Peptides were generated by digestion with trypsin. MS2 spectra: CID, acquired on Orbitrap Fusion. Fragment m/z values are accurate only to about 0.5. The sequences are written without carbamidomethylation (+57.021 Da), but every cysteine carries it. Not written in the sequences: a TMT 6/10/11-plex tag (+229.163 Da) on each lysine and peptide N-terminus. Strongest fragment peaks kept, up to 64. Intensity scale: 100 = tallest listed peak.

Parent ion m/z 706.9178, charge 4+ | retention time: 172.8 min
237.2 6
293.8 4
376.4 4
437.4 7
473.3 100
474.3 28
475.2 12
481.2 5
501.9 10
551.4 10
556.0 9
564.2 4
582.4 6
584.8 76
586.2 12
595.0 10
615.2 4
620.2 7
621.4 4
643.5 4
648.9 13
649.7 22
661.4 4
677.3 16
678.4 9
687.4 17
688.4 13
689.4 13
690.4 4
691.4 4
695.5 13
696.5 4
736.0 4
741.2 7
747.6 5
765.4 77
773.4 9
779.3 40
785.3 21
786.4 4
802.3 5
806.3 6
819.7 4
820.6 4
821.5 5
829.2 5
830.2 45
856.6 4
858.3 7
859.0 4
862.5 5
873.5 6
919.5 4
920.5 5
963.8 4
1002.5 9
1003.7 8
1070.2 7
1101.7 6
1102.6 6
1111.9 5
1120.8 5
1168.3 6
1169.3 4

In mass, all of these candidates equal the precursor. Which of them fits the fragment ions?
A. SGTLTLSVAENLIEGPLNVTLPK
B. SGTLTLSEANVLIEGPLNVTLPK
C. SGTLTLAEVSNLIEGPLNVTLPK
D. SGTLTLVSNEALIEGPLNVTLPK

C

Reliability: confident
Annotated peaks:
237.2	y2^2
376.4	y1
473.3	y2
474.3	y2 iso1
501.9	b8^2
551.4	b9^2
556.0	y8^2
584.8	y9^2
586.2	y3
595.0	b10^2
648.9	y10^2
661.4	a5
687.4	y4
689.4	b5
690.4	b5 iso1
765.4	b13^2
862.5	y14^2
873.5	b7
1002.5	b8
1101.7	b9